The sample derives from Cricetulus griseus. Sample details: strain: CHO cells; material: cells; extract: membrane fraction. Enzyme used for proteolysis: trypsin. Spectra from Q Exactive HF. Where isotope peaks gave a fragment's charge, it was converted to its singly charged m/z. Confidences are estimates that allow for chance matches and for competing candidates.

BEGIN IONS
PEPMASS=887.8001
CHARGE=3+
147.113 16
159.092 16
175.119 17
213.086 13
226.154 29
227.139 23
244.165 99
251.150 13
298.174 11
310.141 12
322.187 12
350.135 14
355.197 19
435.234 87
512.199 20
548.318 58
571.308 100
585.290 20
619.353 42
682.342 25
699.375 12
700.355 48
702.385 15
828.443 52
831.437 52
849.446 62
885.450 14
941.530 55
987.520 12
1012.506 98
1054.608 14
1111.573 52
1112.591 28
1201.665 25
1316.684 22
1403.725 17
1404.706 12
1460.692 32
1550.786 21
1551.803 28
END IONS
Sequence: [Acetyl]-AIAHLATEYVFSDFLLKEPTEPK
Est. probability: 0.99
Elemental formula: C125H189N27O37
Theoretical neutral mass: 2660.3738 Da
Precursor error: +1.8 ppm
Share of listed intensity explained: 82%
Bonds covered: 17 of 22
Neutral mass: 2660.378 Da
Residues the ladder does not order: A1-I2, T7-E8, S12-D13, P19-E21
Labelled peaks:
147.113 → y(1)
226.154 → y(2)-H2O
227.139 → b(2)
244.165 → y(2)
251.150 → int(HL)
298.174 → b(3)
322.187 → int(IAH)
350.135 → int(FSD)
355.197 → y(3)-H2O
435.234 → b(4)
548.318 → b(5)
571.308 → y(5)
619.353 → b(6)
682.342 → y(6)-H2O
700.355 → y(6)
828.443 → y(7)
831.437 → b(8)-H2O
849.446 → b(8)
941.530 → y(8)
1012.506 → b(9)
1054.608 → y(9)
1111.573 → b(10)
1201.665 → y(10)
1403.725 → y(12)
1460.692 → b(13)
1550.786 → y(13)